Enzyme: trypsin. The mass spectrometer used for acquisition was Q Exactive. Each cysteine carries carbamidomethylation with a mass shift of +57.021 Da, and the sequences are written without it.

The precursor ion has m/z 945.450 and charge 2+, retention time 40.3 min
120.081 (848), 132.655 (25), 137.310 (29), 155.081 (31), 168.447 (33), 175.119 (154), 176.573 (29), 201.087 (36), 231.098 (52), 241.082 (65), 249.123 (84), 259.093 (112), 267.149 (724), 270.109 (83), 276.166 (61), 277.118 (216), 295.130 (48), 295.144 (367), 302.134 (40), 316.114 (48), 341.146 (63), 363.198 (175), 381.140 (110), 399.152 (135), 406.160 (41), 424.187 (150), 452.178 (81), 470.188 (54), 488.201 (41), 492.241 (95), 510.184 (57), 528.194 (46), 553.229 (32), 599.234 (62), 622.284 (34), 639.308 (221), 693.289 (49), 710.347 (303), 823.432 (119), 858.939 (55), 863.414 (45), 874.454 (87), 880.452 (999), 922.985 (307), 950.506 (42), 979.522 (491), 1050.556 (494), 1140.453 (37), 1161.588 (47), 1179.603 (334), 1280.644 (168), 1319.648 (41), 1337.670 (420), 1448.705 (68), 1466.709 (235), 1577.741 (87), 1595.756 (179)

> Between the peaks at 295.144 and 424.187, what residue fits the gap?
Gap of 129.043 observed, consistent with residue mass 129.043 for glutamate (E).

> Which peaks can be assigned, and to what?
175.12: y1 | 276.17: y2 | 363.20: y3 | 492.24: y4 | 639.31: y5 | 710.35: y6 | 823.43: y7 | 880.45: y8 | 979.52: y9 | 1050.56: y10 | 1179.60: y11 | 1280.64: y12 | 1337.67: y13 | 1466.71: y14 | 1595.76: y15 | 295.14: b2 | 424.19: b3 | 553.23: b4 | 622.28: y5-NH3 | 1161.59: y11-H2O | 1319.65: y13-H2O | 1448.71: y14-H2O | 1577.74: y15-H2O | 693.29: b6-H2O | 267.15: a2 | 201.09: int. EA | 231.10: int. TE | 241.08: int. EE-H2O | 249.12: int. FE-CO | 259.09: int. EE | 277.12: int. FE | 302.13: int. TEA | 316.11: int. EEG | 406.16: int. FEE | 120.08: Imm-F

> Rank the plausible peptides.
{"FFEEGTEAVGLAFESTR": "confident"}

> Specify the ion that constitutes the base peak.
That's y8 at m/z 880.452, in other words the last 8 residues (GLAFESTR), charge 1+.

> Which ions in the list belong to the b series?
b2, b3 and b4.

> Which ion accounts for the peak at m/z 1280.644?
The signal at m/z 1280.644 is annotated y12: the last 12 residues (TEAVGLAFESTR), charge 1+.